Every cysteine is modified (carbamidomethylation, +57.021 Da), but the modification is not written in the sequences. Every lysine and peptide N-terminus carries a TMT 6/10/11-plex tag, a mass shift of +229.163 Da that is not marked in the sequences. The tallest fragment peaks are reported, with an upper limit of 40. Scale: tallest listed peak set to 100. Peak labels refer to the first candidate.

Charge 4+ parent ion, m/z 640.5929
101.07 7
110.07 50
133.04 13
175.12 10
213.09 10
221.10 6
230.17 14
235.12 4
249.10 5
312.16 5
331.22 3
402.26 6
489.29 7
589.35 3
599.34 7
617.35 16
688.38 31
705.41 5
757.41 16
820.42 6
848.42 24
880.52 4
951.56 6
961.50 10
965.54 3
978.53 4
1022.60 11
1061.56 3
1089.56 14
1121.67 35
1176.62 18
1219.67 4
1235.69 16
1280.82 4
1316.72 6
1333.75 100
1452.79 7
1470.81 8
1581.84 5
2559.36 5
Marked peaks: 175.12 y1 +R | 880.52 y5 | 951.56 y6 +A | 1022.60 y7 +A | 1121.67 y8 +V | 1333.75 y10 +PD | 1470.81 y11 +H | 331.22 b1 +T | 402.26 b2 +A | 489.29 b3 +S | 617.35 b4 +Q | 688.38 b5 +A | 848.42 b6 +C | 961.50 b7 +L | 1089.56 b8 +Q | 1219.67 y9-NH3 | 1316.72 y10-NH3 | 1452.79 y11-H2O | 1581.84 y12-NH3 | 599.34 b4-H2O | 589.35 a4 | 820.42 a6 | 1061.56 a8 | 2559.36 precursor | 213.09 int(PD) | 235.12 int(HP) | 312.16 int(PDV) | 101.07 imm. Q | 110.07 imm. H | 133.04 imm. C(cam) | 230.17 intact tag
Possible peptides:
  TASQACLQHPDVAAYKANR, secure, 99%
Modified residues: only the fixed ones
Mass error: -0.2 ppm
Share of listed intensity explained: 85%
Bond coverage: 14 of 18
Protein's organism: Homo sapiens
Observed mass: 2558.342 Da
Cleavage: one end was not made by the enzyme
Order not fixed by the main ion series: P10-D11, Y15-N18

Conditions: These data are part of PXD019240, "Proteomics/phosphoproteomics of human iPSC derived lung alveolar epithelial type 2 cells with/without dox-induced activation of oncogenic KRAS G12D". Organism(s): Homo sapiens. The digesting enzyme was trypsin. Mass spectrometer: Q Exactive HF-X. Fragment m/z values are singly charged equivalents where a charge could be assigned, and as recorded otherwise.